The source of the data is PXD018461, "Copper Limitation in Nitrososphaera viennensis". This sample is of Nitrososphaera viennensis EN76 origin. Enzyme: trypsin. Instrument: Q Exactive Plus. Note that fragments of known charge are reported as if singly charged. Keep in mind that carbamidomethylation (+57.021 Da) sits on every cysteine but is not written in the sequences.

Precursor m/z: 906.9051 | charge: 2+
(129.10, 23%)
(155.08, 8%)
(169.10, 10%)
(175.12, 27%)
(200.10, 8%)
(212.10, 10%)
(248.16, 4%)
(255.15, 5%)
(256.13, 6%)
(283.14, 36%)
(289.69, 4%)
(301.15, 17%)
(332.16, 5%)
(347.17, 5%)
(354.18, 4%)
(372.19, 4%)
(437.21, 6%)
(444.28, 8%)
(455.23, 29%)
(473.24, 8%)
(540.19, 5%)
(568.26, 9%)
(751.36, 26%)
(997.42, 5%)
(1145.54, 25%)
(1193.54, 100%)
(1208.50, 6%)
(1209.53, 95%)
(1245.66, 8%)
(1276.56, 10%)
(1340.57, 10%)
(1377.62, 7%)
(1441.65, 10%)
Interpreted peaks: {"y1": 175.12, "y3": 347.17, "y6": 751.36, "y8": 997.42, "y10": 1193.54, "y11": 1340.57, "y12": 1441.65, "b3": 200.10, "b4": 301.15, "b5": 372.19, "b6": 473.24, "y12-CH4SO": 1377.62, "b4-H2O": 283.14, "b5-H2O": 354.18, "b6-H2O": 455.23}
Peptide call: AGATATM[Oxidation]PVMDAFWGDR
Certainty: 80%
Could also be: AGATATMPVM[Oxidation]DAFWGDR [20%]